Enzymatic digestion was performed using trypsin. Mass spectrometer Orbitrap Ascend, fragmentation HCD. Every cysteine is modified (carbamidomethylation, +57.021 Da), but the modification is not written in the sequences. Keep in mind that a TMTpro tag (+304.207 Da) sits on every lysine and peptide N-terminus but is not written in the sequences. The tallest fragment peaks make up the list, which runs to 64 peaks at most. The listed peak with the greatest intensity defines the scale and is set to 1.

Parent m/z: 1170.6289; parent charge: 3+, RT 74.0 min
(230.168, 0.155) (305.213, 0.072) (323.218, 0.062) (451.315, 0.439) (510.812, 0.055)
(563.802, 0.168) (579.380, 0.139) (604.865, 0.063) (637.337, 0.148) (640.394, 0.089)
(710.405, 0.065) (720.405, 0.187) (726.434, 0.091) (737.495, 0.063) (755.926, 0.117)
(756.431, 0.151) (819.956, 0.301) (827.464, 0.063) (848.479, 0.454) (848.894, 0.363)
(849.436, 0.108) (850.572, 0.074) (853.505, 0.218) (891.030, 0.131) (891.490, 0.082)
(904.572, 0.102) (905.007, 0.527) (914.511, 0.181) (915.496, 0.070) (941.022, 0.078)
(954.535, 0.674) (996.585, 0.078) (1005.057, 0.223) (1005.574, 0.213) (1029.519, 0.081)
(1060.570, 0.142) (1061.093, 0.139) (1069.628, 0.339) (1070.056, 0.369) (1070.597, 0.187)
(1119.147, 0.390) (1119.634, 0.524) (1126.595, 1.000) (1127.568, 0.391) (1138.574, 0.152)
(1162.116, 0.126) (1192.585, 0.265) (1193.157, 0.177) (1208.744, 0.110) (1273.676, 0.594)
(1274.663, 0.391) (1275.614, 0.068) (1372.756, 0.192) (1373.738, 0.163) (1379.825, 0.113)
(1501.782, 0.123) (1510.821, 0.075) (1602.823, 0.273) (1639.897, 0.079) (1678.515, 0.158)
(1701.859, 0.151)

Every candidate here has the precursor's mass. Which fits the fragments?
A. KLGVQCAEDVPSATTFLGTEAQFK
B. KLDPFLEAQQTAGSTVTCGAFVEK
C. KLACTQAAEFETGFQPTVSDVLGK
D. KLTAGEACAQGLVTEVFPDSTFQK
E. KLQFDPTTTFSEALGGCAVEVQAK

Answer D: KLTAGEACAQGLVTEVFPDSTFQK. Matched b and y ions by option: 2 for A, 2 for B, 3 for C, 21 for D and 1 for E.

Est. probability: 99%
Identified fragments:
451.315 y1
579.380 y2
726.434 y3
914.511 y5
1126.595 y7
563.802 y7(2+)
1273.676 y8
637.337 y8(2+)
1372.756 y9
1501.782 y10
1602.823 y11
1701.859 y12
1208.744 b6
604.865 b6(2+)
640.394 b7(2+)
720.405 b8(2+)
1510.821 b9
755.926 b9(2+)
819.956 b10(2+)
848.479 b11(2+)
905.007 b12(2+)
954.535 b13(2+)
1005.057 b14(2+)
1119.147 b16(2+)
1060.570 b15-H2O(2+)
1061.093 b15-NH3(2+)
305.213 whole tag
756.431 b9(2+) iso1